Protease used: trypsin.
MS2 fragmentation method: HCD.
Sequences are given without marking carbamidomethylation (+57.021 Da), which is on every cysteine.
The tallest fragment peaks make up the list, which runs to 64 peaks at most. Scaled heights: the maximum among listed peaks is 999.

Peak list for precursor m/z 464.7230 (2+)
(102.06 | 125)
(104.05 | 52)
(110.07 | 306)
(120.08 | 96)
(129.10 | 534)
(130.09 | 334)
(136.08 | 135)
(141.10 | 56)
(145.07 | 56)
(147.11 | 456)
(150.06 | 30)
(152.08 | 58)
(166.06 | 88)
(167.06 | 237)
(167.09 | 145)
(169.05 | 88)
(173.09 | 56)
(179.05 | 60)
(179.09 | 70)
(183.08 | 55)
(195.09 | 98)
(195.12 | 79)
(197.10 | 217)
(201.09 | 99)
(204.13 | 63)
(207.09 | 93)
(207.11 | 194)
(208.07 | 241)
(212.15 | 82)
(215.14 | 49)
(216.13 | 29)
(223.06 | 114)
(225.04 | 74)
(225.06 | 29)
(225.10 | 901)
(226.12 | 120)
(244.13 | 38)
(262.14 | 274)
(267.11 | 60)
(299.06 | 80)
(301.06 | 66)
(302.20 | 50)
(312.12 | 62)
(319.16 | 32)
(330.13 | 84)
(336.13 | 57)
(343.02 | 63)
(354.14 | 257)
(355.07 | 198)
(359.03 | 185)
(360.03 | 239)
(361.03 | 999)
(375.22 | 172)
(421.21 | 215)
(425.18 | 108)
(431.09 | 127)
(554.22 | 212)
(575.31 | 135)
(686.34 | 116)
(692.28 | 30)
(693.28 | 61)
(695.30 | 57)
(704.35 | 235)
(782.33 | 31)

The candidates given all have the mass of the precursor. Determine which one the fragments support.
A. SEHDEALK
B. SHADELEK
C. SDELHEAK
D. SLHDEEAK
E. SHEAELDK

SHEAELDK, labeled E. Match counts for b and y ions: 5 for A, 5 for B, 3 for C, 3 for D and 11 for E.

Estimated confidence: 99%
Peak labels: E immonium 102.06; H immonium 110.07; y1-18 129.10; y1-17 130.09; y1 147.11; int. EA-28 173.09; int. EA-18 183.08; a2 197.10; int. EA 201.09; b2-18 207.09; b2 225.10; y2-18 244.13; y2 262.14; int. HE 267.11; int. EAE-18 312.12; int. EAE 330.13; b3-18 336.13; b3 354.14; y3 375.22; y7^2 421.21; b4 425.18; b5 554.22; y5 575.31; y6-18 686.34; y6 704.35; b7 782.33